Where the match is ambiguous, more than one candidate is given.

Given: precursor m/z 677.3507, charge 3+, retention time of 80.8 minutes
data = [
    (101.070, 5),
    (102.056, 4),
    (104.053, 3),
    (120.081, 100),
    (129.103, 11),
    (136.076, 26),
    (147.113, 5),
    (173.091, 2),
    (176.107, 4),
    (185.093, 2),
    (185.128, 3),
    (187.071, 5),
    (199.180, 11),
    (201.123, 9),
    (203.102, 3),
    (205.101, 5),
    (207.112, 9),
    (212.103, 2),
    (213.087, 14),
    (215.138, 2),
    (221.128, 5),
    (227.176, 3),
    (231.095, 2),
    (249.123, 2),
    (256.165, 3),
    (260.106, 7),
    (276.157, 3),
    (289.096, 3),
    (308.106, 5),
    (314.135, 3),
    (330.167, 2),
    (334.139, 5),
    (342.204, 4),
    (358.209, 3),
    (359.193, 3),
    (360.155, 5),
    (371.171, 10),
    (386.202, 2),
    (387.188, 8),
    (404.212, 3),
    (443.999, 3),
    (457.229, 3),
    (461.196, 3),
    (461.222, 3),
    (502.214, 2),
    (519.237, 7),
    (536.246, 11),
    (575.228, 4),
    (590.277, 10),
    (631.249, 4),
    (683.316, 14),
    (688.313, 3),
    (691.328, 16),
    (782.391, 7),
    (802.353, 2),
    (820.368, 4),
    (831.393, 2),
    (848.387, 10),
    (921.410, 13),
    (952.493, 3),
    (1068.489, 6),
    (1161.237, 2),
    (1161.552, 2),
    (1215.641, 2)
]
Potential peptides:
1) LIDITPDFYGLVFC(cam)QTK (90%)
Modified residues: carbamidomethylation on C14
Calculated monoisotopic mass: 2029.0231 Da
Error: +3.6 ppm
Explained intensity: 54%
Backbone bonds with an ion: 7 of 16
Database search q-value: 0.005
Neutral mass: 2029.030 Da
Assignments: 101.070 [immonium Q], 120.081 [immonium F], 129.103 [y1-H2O], 136.076 [immonium Y], 147.113 [y1], 185.093 [int. PD-CO], 199.180 [a2], 213.087 [int. PD], 215.138 [int. IT], 227.176 [b2], 289.096 [int. C(cam)Q], 308.106 [int. FC(cam)], 314.135 [int. TPD], 330.167 [int. DIT], 342.204 [b3], 358.209 [y3-H2O], 359.193 [y3-NH3], 360.155 [int. PDF], 536.246 [y4], 683.316 [y5], 782.391 [y6], 952.493 [y8]
Likely interfering peptide: EGFMQIAAIFTETADQEK, 3+, precursor 676.99. Ions: 187.071 [b2], 276.157 [y2], 334.139 [b3], 404.212 [y3], 590.277 [y5], 691.328 [y6], 820.368 [y7], 1068.489 [y9]

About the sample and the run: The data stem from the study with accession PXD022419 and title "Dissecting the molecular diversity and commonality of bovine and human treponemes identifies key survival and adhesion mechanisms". Sample conditions: material: cell pellet. The enzyme used for digestion was trypsin. Spectra were acquired on Q Exactive.